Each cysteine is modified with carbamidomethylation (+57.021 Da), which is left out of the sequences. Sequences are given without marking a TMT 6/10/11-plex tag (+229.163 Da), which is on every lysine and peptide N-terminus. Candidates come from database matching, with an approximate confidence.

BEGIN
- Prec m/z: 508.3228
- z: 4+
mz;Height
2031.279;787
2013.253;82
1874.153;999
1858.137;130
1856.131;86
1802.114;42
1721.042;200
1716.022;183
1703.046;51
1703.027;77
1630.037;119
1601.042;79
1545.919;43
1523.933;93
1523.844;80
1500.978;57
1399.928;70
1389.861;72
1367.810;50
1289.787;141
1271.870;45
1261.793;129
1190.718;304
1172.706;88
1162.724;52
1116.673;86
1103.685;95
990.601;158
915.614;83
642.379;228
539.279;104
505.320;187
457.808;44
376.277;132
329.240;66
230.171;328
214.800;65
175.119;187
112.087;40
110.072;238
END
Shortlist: {"VIKDKQTQLNR": "strong"}
Chemical formula: C81[13C]12H163N22[15N]3O24; Precursor error: +0.2 ppm; Intensity explained: 15%; Bonds covered: 6 of 10; Protein match: RNA-binding protein 10 (RBM10, P98175); Taxon: Homo sapiens; Observed mass: 2029.262 Da; Residues whose order the peaks leave open: I2-D4, Q8-N10
What each peak is: 112.087 (imm. R-NH3), 175.119 (y1+), 230.171 (whole tag), 329.240 (b1+), 457.808 (b4++), 1116.673 (y7+), 1271.870 (b5+), 1399.928 (b6+), 1500.978 (b7+)

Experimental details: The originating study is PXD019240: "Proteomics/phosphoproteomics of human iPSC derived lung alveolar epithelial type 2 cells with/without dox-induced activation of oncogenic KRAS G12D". The biological material was derived from Homo sapiens. Experimental condition: strain: iPSC line with NKX2-1 GFP and SFTPC tdTomato reporters; material: iPSC-derived alveolar epithelial type 2 cells; genotype: doxycycline-inducible KRAS G12D in AAVS1; extract: whole proteome; tmt mix: doxycycline vs vehicle. Cleaved with trypsin. Run on Q Exactive HF-X. Note that fragments of known charge are reported as if singly charged.